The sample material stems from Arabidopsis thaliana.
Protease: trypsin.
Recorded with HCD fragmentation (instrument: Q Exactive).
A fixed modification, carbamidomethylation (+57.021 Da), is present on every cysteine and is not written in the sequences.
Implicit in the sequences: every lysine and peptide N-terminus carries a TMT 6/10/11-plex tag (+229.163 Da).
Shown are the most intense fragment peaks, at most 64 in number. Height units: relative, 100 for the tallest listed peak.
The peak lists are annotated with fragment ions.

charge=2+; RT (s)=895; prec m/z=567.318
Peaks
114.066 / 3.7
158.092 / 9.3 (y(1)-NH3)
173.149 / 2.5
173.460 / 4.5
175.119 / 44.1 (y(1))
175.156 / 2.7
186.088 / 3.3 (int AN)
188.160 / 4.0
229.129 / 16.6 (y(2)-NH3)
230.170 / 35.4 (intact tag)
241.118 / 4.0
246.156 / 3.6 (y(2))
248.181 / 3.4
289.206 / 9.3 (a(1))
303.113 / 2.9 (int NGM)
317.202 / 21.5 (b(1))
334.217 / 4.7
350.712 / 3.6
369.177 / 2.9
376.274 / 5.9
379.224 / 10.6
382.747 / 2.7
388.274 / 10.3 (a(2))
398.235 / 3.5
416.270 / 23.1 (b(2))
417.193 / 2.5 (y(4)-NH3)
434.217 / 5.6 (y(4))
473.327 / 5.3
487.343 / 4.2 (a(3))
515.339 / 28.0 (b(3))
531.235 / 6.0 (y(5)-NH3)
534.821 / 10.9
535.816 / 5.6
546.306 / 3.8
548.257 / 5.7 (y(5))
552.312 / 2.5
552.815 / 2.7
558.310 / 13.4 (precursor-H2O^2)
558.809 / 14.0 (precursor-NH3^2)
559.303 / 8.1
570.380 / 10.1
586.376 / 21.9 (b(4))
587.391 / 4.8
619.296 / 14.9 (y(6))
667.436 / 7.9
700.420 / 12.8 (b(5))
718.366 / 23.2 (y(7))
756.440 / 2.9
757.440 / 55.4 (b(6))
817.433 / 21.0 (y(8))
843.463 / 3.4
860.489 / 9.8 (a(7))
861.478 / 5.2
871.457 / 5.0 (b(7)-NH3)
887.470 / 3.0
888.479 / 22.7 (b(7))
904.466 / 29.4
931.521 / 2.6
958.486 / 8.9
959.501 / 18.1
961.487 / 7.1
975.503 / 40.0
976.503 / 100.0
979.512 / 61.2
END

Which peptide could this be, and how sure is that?
SVVANGMAR
Estimated probability: 0.99

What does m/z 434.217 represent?
At m/z 434.217: y(4), corresponding to the last 4 residues (GMAR), charge 1+.

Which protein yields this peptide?
S-adenosylmethionine synthase 1 (SAM1, P23686), residues 292 to 300 (other genes whose proteins hold it: 4).